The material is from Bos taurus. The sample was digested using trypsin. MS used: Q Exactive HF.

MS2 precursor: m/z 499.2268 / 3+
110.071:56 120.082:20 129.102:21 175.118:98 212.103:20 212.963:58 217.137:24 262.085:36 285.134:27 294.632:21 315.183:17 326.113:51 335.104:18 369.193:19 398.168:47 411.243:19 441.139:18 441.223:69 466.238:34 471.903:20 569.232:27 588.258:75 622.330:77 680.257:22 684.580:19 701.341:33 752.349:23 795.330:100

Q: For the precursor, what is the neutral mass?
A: By the relation M = (m/z − 1.00728) × 3, M is 1494.659 Da.

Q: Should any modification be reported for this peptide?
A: Yes, the following: oxidation on M5 and trioxidation on C11.

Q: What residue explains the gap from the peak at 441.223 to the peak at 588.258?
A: The spacing comes out at 147.035. That corresponds to methionine (M) with oxidation, residue mass 147.035.

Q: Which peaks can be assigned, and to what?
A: 110.07 (imm H), 120.08 (imm F), 175.12 (y1), 285.13 (b2), 294.63 (b5²⁺), 326.11 (y2), 398.17 (y6²⁺), 441.14 (y3), 441.22 (b4), 569.23 (y4), 588.26 (b5), 701.34 (b6), 795.33 (y6)

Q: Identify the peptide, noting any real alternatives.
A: HFVGM(ox)LPEKDC(triox)R
Conf.: 90%